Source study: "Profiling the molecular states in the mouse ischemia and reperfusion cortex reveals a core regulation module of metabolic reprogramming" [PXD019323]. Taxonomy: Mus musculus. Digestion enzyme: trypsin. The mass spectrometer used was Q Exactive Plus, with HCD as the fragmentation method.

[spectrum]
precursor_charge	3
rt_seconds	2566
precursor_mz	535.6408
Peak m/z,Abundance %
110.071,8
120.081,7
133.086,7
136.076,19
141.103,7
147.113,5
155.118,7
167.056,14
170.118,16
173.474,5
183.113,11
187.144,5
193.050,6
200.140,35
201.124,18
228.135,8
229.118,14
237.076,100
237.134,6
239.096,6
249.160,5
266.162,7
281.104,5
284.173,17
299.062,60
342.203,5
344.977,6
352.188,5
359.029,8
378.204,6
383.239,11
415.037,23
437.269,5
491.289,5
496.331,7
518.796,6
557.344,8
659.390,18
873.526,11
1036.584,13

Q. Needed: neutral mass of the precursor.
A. By the relation M = (m/z − 1.00728) × 3, M is 1603.901 Da.

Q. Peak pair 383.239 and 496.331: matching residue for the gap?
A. A difference of 113.092 is observed; it matches leucine or isoleucine (L/I), residue mass 113.084.

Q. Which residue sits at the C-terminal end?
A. Residue: lysine (K).

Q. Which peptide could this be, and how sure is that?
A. NLDLLYK(hib)YIVHK
Probability correct: 90%

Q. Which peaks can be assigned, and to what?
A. 110.071 is imm H; 136.076 is imm Y; 147.113 is y1; 200.140 is a2; 228.135 is b2; 266.162 is y2-18; 284.173 is y2; 342.203 is int LDL; 383.239 is y3; 437.269 is y6^2; 491.289 is int LYK(hib); 496.331 is y4; 518.796 is y7^2; 659.390 is y5; 873.526 is y6; 1036.584 is y7